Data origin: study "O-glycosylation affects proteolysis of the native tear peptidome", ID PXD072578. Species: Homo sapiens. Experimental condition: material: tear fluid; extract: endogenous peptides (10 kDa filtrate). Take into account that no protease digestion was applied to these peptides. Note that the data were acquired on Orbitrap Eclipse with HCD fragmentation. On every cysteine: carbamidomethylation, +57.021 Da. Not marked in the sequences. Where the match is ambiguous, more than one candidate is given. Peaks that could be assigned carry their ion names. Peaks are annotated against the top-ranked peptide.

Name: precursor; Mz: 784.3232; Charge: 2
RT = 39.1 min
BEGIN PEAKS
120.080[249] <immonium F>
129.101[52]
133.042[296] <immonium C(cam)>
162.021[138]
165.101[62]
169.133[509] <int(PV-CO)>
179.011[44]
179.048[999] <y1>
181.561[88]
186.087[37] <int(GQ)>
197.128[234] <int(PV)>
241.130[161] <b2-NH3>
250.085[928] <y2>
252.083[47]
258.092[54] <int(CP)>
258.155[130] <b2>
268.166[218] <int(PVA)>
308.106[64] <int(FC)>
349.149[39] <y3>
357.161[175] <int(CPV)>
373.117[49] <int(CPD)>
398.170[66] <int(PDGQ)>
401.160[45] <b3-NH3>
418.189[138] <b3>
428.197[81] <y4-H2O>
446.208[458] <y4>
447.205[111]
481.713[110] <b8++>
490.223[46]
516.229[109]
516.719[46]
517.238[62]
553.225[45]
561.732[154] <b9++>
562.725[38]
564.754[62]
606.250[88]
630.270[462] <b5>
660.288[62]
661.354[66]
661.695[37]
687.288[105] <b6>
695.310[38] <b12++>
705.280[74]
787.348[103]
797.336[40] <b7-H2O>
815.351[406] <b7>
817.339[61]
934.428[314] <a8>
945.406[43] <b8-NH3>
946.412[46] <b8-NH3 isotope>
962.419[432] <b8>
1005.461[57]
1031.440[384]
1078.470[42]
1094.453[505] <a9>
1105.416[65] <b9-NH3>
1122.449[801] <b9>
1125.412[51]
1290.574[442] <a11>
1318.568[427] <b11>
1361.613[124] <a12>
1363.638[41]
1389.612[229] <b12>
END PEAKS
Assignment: TRCPDGQFCPVAC (99%)
Mods: only the fixed ones | Error: -3.8 ppm | Bond coverage: 10 of 12 | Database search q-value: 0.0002 | From protein: Progranulin (GRN, P28799) | Residues: 18-30 | Species: Homo sapiens | Measured neutral mass: 1566.632 Da | Residues whose order the peaks leave open: T1-R2, P4-D5